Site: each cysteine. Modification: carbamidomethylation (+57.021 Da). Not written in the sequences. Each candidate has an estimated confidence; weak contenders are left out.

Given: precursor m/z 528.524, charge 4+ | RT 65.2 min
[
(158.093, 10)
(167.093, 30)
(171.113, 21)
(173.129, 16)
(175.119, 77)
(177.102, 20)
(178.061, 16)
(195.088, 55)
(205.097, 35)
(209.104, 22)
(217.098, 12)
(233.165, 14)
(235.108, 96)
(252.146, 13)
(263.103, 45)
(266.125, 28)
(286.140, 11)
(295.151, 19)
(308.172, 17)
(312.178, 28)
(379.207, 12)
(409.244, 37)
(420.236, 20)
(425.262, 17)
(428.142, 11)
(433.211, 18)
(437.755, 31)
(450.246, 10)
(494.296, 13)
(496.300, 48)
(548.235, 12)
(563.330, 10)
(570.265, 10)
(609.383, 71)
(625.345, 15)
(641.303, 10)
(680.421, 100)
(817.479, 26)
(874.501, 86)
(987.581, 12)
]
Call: FGLDDNTVDFIGHALALHR (0.99)
Chemical formula: C95H143N27O28 | Share of listed intensity explained: 88% | Backbone bonds with an ion: 13 of 18 | Residues whose order the peaks leave open: F1-G2, L3-D4, N6-V8, D9-F10
Ions assigned: 158.093 -> y1-17, 167.093 -> int(GH-28), 171.113 -> int(GL), 175.119 -> y1, 177.102 -> a2, 195.088 -> int(GH), 205.097 -> b2, 209.104 -> int(HA), 235.108 -> int(DF-28), 263.103 -> int(DF), 266.125 -> int(GHA), 286.140 -> int(GLD), 295.151 -> y2-17, 308.172 -> int(IGH), 312.178 -> y2, 379.207 -> int(IGHA), 409.244 -> y7(2+), 425.262 -> y3, 433.211 -> b4, 437.755 -> y8(2+), 494.296 -> y9(2+), 496.300 -> y4, 548.235 -> b5, 609.383 -> y5, 625.345 -> y11(2+), 680.421 -> y6, 817.479 -> y7, 874.501 -> y8, 987.581 -> y9

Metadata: The enzyme used for digestion was trypsin. Peptide fragmentation: HCD.